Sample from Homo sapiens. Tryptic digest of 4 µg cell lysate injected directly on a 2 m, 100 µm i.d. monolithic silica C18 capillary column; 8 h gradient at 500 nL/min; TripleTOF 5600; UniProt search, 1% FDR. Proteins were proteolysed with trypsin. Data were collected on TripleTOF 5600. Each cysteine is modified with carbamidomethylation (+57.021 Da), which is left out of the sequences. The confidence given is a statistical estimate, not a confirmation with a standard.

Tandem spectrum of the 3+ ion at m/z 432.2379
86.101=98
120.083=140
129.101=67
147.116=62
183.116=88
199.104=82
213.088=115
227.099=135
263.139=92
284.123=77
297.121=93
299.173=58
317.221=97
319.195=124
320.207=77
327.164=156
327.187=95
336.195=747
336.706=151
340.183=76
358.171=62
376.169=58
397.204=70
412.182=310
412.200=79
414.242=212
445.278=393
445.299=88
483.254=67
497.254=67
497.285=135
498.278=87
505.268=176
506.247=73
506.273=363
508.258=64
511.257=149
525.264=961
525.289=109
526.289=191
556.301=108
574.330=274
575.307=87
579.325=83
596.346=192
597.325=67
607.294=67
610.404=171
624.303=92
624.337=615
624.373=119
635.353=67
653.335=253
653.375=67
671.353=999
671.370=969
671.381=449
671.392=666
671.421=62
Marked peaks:
317.221 → y3
445.278 → y5
574.330 → y6
671.370 → y7
336.195 → y7^2
340.183 → b3
397.204 → b4
525.264 → b5
624.337 → b6
129.101 → y1-H2O
556.301 → y6-H2O
327.187 → y7-H2O^2
596.346 → a6
284.123 → internal PEG
299.173 → internal GAGL
412.182 → internal PEGQ
Assignment: LPEGQVPEGAGLK
Reliability: 0.99
Chemical formula: C57H95N15O19; Matched intensity: 43%; Bond coverage: 7 of 12; Residues whose order the peaks leave open: L1-E3, G9-A10, G11-K13